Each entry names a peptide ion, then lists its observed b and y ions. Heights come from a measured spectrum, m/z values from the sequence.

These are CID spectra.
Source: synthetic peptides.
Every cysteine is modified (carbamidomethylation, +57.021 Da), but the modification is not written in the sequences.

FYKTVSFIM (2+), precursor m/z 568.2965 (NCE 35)
m/z 263.142, intensità 24 [y2]; m/z 311.139, intensità 19 [b2];
m/z 410.211, intensità 6 [y3]; m/z 437.229, intensità 15 [b7^2+];
m/z 439.234, intensità 16 [b3]; m/z 493.771, intensità 100 [b8^2+];
m/z 497.243, intensità 19 [y4]; m/z 540.282, intensità 20 [b4];
m/z 596.311, intensità 2 [y5]; m/z 639.350, intensità 28 [b5];
m/z 697.359, intensità 12 [y6]; m/z 726.382, intensità 12 [b6];
m/z 825.454, intensità 46 [y7]; m/z 873.451, intensità 82 [b7];
m/z 986.535, intensità 96 [b8]; m/z 988.517, intensità 3 [y8]

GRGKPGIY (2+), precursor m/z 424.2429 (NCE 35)
m/z 182.081, intensità 5 [y1]; m/z 214.130, intensità 2 [b2];
m/z 248.653, intensità 1 [b5^2+]; m/z 277.164, intensità 1 [b6^2+];
m/z 295.165, intensità 4 [y2]; m/z 333.706, intensità 100 [b7^2+];
m/z 399.246, intensità 17 [b4]; m/z 449.239, intensità 7 [y4];
m/z 496.299, intensità 2 [b5]; m/z 553.320, intensità 6 [b6];
m/z 634.356, intensità 4 [y6]; m/z 666.405, intensità 5 [b7]

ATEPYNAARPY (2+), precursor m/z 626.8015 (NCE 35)
m/z 279.134, intensità 55 [y2]; m/z 302.135, intensità 5 [b3];
m/z 399.187, intensità 1 [b4]; m/z 427.711, intensità 2 [y7^2+];
m/z 435.235, intensità 24 [y3]; m/z 476.238, intensità 76 [y8^2+];
m/z 487.738, intensità 11 [b9^2+]; m/z 506.272, intensità 21 [y4];
m/z 536.265, intensità 6 [b10^2+]; m/z 540.759, intensità 40 [y9^2+];
m/z 562.251, intensità 17 [b5]; m/z 577.309, intensità 21 [y5];
m/z 591.283, intensità 8 [y10^2+]; m/z 676.294, intensità 5 [b6];
m/z 691.352, intensità 13 [y6]; m/z 747.331, intensità 8 [b7];
m/z 818.368, intensità 13 [b8]; m/z 854.416, intensità 4 [y7];
m/z 951.468, intensità 100 [y8]; m/z 974.469, intensità 94 [b9];
m/z 1080.511, intensità 7 [y9]

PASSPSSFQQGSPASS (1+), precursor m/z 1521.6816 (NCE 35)
m/z 505.225, intensità 2 [y6]; m/z 761.342, intensità 15 [y8];
m/z 889.405, intensità 25 [b9]; m/z 908.411, intensità 4 [y9];
m/z 995.443, intensità 7 [y10]; m/z 1017.464, intensità 38 [b10];
m/z 1074.485, intensità 17 [b11]; m/z 1082.475, intensità 2 [y11];
m/z 1161.517, intensità 100 [b12]; m/z 1179.528, intensità 60 [y12];
m/z 1258.570, intensità 1 [b13]; m/z 1266.560, intensità 24 [y13];
m/z 1329.607, intensità 31 [b14]; m/z 1353.592, intensità 10 [y14];
m/z 1416.639, intensità 50 [b15]